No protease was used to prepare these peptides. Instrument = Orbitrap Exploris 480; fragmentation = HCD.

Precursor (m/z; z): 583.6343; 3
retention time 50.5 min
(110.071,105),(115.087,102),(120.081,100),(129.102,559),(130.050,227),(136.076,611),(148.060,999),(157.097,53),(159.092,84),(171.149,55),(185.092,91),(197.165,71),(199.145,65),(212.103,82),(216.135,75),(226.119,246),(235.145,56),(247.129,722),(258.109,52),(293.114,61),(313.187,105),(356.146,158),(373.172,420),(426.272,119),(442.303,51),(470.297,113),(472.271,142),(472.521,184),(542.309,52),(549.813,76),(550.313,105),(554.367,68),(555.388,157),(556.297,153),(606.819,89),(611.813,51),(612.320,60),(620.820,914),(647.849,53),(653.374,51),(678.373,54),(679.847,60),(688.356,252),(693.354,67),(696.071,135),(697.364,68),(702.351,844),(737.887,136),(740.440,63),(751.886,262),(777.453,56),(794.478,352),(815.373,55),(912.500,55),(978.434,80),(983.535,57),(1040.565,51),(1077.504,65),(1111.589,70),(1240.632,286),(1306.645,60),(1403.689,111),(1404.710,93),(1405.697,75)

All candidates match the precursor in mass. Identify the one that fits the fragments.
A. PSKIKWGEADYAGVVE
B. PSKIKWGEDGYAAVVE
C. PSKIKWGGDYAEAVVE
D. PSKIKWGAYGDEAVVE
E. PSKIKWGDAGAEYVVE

E

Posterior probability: 0.99
Assigned peaks: y1-H2O 130.050, immonium Y 136.076, y1 148.060, b3++ 157.097, immonium W 159.092, int. VV-CO 171.149, b2 185.092, int. VV 199.145, int. SK 216.135, y2 247.129, int. GAE 258.109, int. EY 293.114, b3 313.187, b4 426.272, b5 554.367, b11++ 556.297, b12-H2O++ 611.813, b12-H2O++ isotope 612.320, b12++ 620.820, b13++ 702.351, b6 740.440, b14++ 751.886, b8 912.500, b9 983.535, b11 1111.589, b12 1240.632, b13 1403.689